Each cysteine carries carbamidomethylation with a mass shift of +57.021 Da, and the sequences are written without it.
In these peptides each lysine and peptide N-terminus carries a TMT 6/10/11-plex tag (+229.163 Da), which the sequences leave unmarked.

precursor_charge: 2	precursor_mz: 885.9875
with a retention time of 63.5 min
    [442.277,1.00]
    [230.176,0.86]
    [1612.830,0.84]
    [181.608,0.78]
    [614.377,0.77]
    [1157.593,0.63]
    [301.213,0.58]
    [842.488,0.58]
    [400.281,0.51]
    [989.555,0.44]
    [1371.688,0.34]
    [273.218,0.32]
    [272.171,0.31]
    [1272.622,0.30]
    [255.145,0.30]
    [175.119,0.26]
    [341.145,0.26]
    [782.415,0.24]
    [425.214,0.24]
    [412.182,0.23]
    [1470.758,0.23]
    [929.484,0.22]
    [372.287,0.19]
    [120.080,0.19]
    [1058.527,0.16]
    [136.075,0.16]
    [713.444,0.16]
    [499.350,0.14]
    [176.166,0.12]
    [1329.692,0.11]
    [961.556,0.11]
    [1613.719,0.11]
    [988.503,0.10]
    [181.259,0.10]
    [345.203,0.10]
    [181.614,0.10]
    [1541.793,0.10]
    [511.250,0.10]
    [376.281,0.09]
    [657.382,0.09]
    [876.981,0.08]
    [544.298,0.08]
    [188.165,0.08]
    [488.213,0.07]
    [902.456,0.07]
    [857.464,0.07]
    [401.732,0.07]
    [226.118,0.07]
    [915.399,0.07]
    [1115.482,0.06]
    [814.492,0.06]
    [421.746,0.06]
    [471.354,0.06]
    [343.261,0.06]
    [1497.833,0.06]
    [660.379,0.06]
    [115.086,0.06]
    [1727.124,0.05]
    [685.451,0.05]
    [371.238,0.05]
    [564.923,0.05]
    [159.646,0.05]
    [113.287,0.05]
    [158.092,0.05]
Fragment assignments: {"175.119": "y1", "272.171": "y2", "371.238": "y3", "442.277": "y4", "782.415": "y7", "929.484": "y8", "1058.527": "y9", "1157.593": "y10", "1272.622": "y11", "1371.688": "y12", "1470.758": "y13", "400.281": "b2", "499.350": "b3", "614.377": "b4", "713.444": "b5", "842.488": "b6", "989.555": "b7", "1329.692": "b10", "158.092": "y1-NH3", "255.145": "y2-NH3", "372.287": "a2", "471.354": "a3", "814.492": "a6", "961.556": "a7", "876.981": "parent-H2O^2", "226.118": "PQ internal", "341.145": "PQD internal", "412.182": "PQDA internal", "488.213": "FPQD internal", "511.250": "PQDAV internal", "120.080": "immonium F"}
Leading candidate: AVVDVEFPQDAVPR
Probability correct: 99%
Modified residues: only the fixed ones; Formula: C77[13C]4H128N19[15N]O24; Explained intensity: 59%; Cleavages seen: 11 of 13; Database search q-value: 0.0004; Protein: ATP synthase subunit beta (atpD, P0ABB6); Termini: one end was not made by the enzyme; Stretches of unproven order: P8-D10

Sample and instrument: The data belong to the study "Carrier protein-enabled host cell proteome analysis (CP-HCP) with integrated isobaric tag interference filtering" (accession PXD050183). The sample material stems from Escherichia coli. Conditions of this sample: strain: DH5-alpha; material: cell lysate digest; medium: LB broth. Enzyme: trypsin. These are HCD spectra acquired on Orbitrap Fusion.